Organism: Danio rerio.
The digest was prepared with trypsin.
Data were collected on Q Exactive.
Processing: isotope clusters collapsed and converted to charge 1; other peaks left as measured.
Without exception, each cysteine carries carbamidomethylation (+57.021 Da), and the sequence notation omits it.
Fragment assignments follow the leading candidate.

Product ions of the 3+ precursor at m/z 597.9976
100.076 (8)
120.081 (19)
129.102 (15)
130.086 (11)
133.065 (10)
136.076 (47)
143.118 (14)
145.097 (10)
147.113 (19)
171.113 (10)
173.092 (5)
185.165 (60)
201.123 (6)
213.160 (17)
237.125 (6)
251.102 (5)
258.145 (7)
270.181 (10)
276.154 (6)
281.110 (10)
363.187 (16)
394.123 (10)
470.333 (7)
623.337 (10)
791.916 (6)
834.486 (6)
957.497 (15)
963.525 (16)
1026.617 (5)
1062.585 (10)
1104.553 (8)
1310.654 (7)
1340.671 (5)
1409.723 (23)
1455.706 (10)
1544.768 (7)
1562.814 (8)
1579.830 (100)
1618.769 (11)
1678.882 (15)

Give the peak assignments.
147.11 y1 +K, 276.15 y2 +E, 363.19 y3 +S, 623.34 y5 +FL, 1310.65 y11, 1409.72 y12 +V, 1579.83 y14 +GI, 1678.88 y15 +V, 213.16 b2 +LV, 270.18 b3 +G, 129.10 y1-H2O, 130.09 y1-NH3, 258.15 y2-H2O, 173.09 y3-H2O 2+, 1104.55 y9-H2O, 1562.81 y14-NH3, 185.17 a2, 143.12 int GI-CO, 171.11 int GI, 201.12 int VT, 120.08 imm. F

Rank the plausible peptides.
LVGIVTSRDIDFLSEK
Reliability: 99%

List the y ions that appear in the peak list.
y1, y2, y3, y5, y11, y12, y14 and y15.

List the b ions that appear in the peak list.
b2 and b3.